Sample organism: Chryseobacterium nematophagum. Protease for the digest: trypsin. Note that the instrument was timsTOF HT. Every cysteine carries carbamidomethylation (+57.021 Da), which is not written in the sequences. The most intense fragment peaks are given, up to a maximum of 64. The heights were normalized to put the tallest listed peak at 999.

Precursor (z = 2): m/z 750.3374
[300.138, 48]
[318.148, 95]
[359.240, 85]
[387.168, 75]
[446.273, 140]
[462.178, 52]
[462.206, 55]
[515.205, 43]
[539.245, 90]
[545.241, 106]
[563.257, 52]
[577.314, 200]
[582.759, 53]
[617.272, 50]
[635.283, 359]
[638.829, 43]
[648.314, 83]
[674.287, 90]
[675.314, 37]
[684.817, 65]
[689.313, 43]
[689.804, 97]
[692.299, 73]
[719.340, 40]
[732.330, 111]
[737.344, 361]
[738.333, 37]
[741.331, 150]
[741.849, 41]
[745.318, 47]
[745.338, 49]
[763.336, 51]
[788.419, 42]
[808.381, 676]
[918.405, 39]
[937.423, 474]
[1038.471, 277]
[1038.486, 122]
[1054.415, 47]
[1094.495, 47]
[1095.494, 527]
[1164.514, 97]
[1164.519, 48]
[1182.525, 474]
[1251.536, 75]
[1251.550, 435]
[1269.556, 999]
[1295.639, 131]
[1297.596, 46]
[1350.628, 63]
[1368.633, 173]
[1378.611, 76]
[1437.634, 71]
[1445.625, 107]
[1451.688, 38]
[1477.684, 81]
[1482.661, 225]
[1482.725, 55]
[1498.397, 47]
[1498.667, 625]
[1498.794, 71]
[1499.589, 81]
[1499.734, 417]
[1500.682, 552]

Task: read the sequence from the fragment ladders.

The neutral mass of the precursor (m/z 750.3374, 2+) is 1498.660 Da.

y ladder as read from the C-terminus, with water plus a proton (19.018) as the base:
y? 359.240: +340.222 = residues left unassigned
y? 446.273: +87.033 = S
y? 577.314: +131.041 = M
y? 737.344: +160.030 = C(+57.02)
y? 808.381: +71.037 = A
y? 937.423: +129.042 = E
y? 1038.471: +101.048 = T
y? 1095.494: +57.023 = G
y? 1182.525: +87.031 = S
y? 1269.556: +87.031 = S
y? 1368.633: +99.077 = V
Last y ion to MH+: 131.03 = M

The b series goes from the N-terminus, and its starting value is a proton (1.007):
b? 318.148: +317.141 = residues left unassigned
b? 462.206: +144.058 = a gap that may be G + S (this step gives no order)
b? 692.299: +230.093 = a gap that may be E + T, or M + V (this step gives no order)
b? 763.336: +71.037 = A

Together the steps give MVSSGTEACMS[gap 340.222], with each open stretch written as its mass.

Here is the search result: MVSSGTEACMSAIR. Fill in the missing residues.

AIR weighs 340.222, for the gap of 340.222.
Calculated mass 1498.658 Da; observed 1498.660 Da.

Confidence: 99%
Peak labels: 300.138 [b3-18], 318.148 [b3], 359.240 [y3], 387.168 [b4-18], 446.273 [y4], 462.206 [b5], 539.245 [y10-18^2+], 545.241 [b6-18], 577.314 [y5], 582.759 [y11-18^2+], 635.283 [y12^2+], 674.287 [b7-18], 684.817 [y13^2+], 692.299 [b7], 719.340 [y6-18], 737.344 [y6], 741.331 [prec-18^2+], 745.318 [b8-18], 763.336 [b8], 808.381 [y7], 937.423 [y8], 1038.471 [y9], 1095.494 [y10], 1164.514 [y11-18], 1182.525 [y11], 1251.550 [y12-18], 1269.556 [y12], 1350.628 [y13-18], 1368.633 [y13]